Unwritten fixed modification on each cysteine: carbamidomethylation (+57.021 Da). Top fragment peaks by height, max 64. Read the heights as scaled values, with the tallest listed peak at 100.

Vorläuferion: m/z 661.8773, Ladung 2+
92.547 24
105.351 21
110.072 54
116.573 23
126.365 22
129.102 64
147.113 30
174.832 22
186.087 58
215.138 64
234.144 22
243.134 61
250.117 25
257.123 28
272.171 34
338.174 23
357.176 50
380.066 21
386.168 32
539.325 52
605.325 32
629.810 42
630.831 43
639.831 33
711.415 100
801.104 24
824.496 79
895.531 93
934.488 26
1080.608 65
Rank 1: IENAAITAHGVVK (0.99)
Theoretical neutral mass: 1321.7354 Da; Explained intensity: 68%; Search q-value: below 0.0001; From protein: Alpha-1,4 glucan phosphorylase (BATR1942_13275, A0ABM5M046); Location: 394-406; Order not fixed by the main ion series: T7-A8, H9-V12
Fragment matches:
92.547 24 none
105.351 21 none
110.072 54 immonium H
116.573 23 none
126.365 22 none
129.102 64 y1-H2O
147.113 30 y1
174.832 22 none
186.087 58 internal NA
215.138 64 a2
234.144 22 none
243.134 61 b2
250.117 25 none
257.123 28 internal NAA
272.171 34 none
338.174 23 none
357.176 50 b3
380.066 21 none
386.168 32 internal ENAA
539.325 52 y5
605.325 32 y12++
629.810 42 none
630.831 43 none
639.831 33 none
711.415 100 y7
801.104 24 none
824.496 79 y8
895.531 93 y9
934.488 26 none
1080.608 65 y11

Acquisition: Source organism: Bacillus atrophaeus ATCC 9372. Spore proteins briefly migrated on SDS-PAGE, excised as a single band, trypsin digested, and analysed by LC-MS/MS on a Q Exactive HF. The sample: strain: ATCC 9372; material: spores; extract: SDS-PAGE single band, trypsin digest. The enzyme used for digestion was trypsin. Acquisition instrument: Q Exactive HF.